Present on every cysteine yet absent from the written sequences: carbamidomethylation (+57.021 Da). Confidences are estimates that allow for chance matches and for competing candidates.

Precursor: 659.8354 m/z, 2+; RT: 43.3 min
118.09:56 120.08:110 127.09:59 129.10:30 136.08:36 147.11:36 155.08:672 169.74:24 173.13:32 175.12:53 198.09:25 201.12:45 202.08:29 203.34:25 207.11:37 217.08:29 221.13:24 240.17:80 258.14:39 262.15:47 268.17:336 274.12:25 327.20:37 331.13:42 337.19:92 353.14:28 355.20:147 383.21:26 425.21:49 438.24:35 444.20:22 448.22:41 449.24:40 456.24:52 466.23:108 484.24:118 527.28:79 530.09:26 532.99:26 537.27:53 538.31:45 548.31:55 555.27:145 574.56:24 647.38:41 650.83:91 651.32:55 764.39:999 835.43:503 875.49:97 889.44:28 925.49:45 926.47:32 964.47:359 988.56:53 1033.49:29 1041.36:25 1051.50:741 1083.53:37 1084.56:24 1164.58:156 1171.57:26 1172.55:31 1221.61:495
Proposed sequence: PGLSEAPELYSR, 0.99
Monoisotopic mass: 1317.6565 Da | Matched intensity: 82% | Protein match: Mas-related G-protein coupled receptor member F (MRGPRF, Q96AM1) | Measured neutral mass: 1317.656 Da | Residues the ladder does not order: P7-L9
Ion assignments:
* 127.09 = a2
* 136.08 = Y immonium
* 155.08 = b2
* 173.13 = internal LS-CO
* 175.12 = y1
* 201.12 = internal LS
* 217.08 = internal SE
* 240.17 = a3
* 258.14 = internal GLS
* 262.15 = y2
* 268.17 = b3
* 327.20 = a4
* 337.19 = b4-H2O
* 355.20 = b4
* 425.21 = y3
* 456.24 = a5
* 466.23 = b5-H2O
* 484.24 = b5
* 527.28 = a6
* 537.27 = b6-H2O
* 555.27 = b6
* 650.83 = prec-H2O++
* 651.32 = prec-NH3++
* 764.39 = y6
* 835.43 = y7
* 964.47 = y8
* 1033.49 = y9-H2O
* 1051.50 = y9
* 1164.58 = y10
* 1221.61 = y11

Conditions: Derived from Homo sapiens. MS2 fragmentation method: HCD.